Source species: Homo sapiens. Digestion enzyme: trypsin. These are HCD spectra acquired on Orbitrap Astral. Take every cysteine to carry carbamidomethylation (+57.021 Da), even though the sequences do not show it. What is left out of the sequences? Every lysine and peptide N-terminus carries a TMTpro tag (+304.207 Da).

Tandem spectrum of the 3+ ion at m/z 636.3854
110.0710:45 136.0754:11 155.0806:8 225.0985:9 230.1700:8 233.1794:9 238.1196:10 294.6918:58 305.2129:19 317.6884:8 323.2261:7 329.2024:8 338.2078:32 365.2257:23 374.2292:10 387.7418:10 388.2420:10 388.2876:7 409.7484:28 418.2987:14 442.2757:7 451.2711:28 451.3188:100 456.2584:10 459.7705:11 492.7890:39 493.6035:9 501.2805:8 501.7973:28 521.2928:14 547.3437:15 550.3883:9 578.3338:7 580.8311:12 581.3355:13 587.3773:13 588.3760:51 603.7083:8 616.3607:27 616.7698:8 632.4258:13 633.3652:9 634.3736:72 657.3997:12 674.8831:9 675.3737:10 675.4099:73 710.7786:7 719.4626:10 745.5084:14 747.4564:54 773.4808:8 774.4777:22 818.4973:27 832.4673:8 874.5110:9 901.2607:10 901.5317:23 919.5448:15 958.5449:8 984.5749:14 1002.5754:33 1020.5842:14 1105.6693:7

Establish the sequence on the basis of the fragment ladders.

Converting the precursor at m/z 636.3854 (3+) to neutral mass gives 1906.134 Da.

y ions, from the C-terminus, starting at water plus a proton (19.018):
y1 451.3188: +432.3010 = K(+304.21)
y2 588.3760: +137.0572 = H
y3 675.4099: +87.0339 = S
y4 774.4777: +99.0678 = V
MH+ exceeds the last y ion by 1132.66, corresponding to a gap that this step does not resolve

b-ion series, N-terminus onward, starting at 1.007 (a proton):
b1 418.2987: +417.2914 = L/I with the terminal +304.21
b2 547.3437: +129.0450 = E
b3 634.3736: +87.0299 = S
b4 747.4564: +113.0828 = L/I
b5 818.4973: +71.0409 = A
b6 919.5448: +101.0475 = T
b7 1020.5842: +101.0394 = T

Joining the ladders at b 1020.5842 and y 774.4777: 113.09 = L/I

matched_peptide = LESIATTLVSHK; calculated_mass = 1906.138 Da. Note that the steps do not separate L from I.

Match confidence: confident, 99%
Fragment matches: y1 at 451.32; y3 at 675.41; b3 at 634.37; y2²⁺ at 294.69; b4 at 747.46; y2 at 588.38; immonium H at 110.07; b7-H2O at 1002.58; y3²⁺ at 338.21; b5 at 818.50; b3-H2O at 616.36; b6-H2O at 901.53; y4 at 774.48; tag ion at 305.21; b2 at 547.34; b6 at 919.54; b1 at 418.30; b7 at 1020.58; y3-H2O at 657.40; a4 at 719.46; y4²⁺ at 387.74; internal SH at 225.10; y3-H2O²⁺ at 329.20